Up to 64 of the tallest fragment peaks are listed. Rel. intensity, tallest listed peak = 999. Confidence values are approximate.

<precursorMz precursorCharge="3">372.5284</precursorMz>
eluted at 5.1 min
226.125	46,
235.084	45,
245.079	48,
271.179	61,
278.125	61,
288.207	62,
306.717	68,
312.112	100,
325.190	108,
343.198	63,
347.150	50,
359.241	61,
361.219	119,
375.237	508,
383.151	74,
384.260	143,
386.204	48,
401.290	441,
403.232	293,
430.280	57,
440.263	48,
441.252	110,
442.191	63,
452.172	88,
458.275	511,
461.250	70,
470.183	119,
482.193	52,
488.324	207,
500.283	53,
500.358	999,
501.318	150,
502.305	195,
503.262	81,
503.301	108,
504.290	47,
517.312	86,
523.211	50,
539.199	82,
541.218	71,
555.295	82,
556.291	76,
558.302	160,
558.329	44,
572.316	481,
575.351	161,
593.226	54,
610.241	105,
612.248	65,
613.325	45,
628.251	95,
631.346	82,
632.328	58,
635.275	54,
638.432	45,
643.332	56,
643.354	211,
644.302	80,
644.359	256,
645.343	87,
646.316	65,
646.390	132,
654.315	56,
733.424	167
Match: AC[+71.0371]HSASLTVR
Confidence: 99%
Theoretical neutral mass: 1114.5553 Da
Precursor error: +7.2 ppm
Share of listed intensity explained: 23%
Source protein: Non-POU domain-containing octamer-binding protein (NONO, Q15233)
Observed mass: 1114.563 Da
Explained peaks:
- y3+, 375.237
- b3+, 383.151
- a4+, 442.191
- b4-H2O+, 452.172
- b4+, 470.183
- y4+, 488.324
- b5-H2O+, 523.211
- b5+, 541.218
- y5-NH3+, 558.329
- y5+, 575.351
- b6-H2O+, 610.241
- b6+, 628.251
- y6+, 646.390
- y7+, 733.424

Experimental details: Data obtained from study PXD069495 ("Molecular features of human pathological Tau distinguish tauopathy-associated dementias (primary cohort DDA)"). Sample species: Homo sapiens. Recorded for this sample: material: cerebral cortex; clinical group: Alzheimer disease; extract: sarkosyl-insoluble fraction. For digestion, trypsin was used. MS/MS acquired on timsTOF Pro.